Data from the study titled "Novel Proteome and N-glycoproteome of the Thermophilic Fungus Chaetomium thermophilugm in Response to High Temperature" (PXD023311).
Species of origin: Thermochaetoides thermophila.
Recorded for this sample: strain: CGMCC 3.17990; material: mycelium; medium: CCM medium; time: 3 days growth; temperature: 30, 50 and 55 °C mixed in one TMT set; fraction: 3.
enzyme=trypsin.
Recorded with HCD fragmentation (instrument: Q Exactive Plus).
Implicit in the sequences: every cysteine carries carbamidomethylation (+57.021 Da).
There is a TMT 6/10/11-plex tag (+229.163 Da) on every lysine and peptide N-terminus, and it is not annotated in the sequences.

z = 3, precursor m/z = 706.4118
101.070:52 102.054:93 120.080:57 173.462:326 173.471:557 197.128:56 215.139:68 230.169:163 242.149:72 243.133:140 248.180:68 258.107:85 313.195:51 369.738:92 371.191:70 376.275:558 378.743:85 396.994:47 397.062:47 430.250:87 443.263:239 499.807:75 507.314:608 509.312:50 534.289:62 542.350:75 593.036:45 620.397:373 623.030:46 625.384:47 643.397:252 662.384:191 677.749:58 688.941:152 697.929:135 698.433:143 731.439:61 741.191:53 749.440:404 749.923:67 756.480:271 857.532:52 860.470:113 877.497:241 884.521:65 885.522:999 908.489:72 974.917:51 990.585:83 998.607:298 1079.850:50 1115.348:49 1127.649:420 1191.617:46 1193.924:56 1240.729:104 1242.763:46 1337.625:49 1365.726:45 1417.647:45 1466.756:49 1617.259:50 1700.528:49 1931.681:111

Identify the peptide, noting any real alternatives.
AIQTLELELQEIMK (secure, 99%)

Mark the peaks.
| m/z | ion |
|---|---|
| 101.070 | Imm-Q |
| 102.054 | Imm-E |
| 197.128 | internal-TL-H2O |
| 215.139 | internal-TL |
| 230.169 | intact tag |
| 242.149 | internal-IQ |
| 243.133 | internal-LE |
| 258.107 | internal-QE |
| 371.191 | internal-ELQ |
| 376.275 | y1 |
| 430.250 | y5-H2O^2 |
| 507.314 | y2 |
| 542.350 | b3 |
| 620.397 | y3 |
| 625.384 | b4-H2O |
| 643.397 | b4 |
| 749.440 | y4 |
| 756.480 | b5 |
| 857.532 | a6 |
| 860.470 | y5-NH3 |
| 877.497 | y5 |
| 885.522 | b6 |
| 990.585 | y6 |
| 998.607 | b7 |
| 1127.649 | b8 |
| 1240.729 | b9 |